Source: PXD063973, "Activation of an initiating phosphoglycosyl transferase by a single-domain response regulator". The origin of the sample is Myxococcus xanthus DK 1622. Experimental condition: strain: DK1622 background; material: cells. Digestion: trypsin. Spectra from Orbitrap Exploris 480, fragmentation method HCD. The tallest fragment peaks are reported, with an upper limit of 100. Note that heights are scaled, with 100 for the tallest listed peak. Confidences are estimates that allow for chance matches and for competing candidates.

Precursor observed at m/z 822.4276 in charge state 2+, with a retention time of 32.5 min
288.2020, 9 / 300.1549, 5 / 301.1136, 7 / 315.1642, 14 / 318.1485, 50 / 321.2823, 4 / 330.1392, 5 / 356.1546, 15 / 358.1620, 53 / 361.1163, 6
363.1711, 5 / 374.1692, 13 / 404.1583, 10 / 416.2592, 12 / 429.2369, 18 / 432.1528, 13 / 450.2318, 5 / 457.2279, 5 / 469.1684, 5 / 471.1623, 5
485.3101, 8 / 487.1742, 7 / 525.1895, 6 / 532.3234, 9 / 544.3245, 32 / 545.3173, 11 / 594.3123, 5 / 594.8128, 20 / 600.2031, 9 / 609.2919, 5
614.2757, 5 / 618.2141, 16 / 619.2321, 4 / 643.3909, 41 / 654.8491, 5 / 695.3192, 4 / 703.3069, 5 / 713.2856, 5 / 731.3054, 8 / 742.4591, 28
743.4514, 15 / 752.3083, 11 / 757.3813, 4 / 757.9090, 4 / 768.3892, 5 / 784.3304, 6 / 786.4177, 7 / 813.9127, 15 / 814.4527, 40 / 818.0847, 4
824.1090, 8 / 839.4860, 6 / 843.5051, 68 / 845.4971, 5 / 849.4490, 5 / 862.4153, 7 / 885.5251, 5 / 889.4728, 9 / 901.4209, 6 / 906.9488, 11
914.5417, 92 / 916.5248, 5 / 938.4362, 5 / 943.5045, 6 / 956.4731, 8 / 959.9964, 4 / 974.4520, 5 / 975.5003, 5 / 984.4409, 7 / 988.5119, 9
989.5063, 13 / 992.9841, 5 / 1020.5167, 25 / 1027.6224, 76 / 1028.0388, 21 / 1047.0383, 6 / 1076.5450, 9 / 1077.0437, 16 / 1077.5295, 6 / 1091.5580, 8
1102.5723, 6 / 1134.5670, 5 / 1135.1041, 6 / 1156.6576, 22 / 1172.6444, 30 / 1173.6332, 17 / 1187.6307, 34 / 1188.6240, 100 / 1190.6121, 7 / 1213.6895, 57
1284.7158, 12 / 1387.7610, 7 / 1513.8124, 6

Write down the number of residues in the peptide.
16 amino acid residues.

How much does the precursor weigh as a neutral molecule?
Neutral mass = 2 × (m/z − 1.00728) = 1642.841 Da.

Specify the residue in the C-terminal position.
Arginine, R.

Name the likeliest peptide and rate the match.
MGNGAGELATVVQQLR
Match confidence: secure, 99%

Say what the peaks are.
y8+ = 914.5417; y9+ = 1027.6224; y7+ = 843.5051; y11+ = 1213.6895; y5+ = 643.3909; y4+ = 544.3245; y6+ = 742.4591; y10+ = 1156.6576; prec-NH3++ = 813.9127; y12+ = 1284.7158; y3+ = 416.2592; b7-NH3+ = 600.2031; y2+ = 288.2020; b11-NH3+ = 984.4409; b9-NH3+ = 784.3304; b8-NH3+ = 713.2856; int. GEL = 300.1549; b6-NH3+ = 471.1623

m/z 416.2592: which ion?
Ion: y3+. m/z: 416.2592. Corresponds to the last 3 residues (QLR), charge 1+.

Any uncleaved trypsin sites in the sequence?
No missed sites.

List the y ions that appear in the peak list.
y2, y3, y4, y5, y6, y7, y8, y9, y10, y11 and y12.

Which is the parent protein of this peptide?
Methyl-accepting chemotaxis protein (MCP) signaling domain (MXAN_3453, Q1D6S3), residues 448 to 463.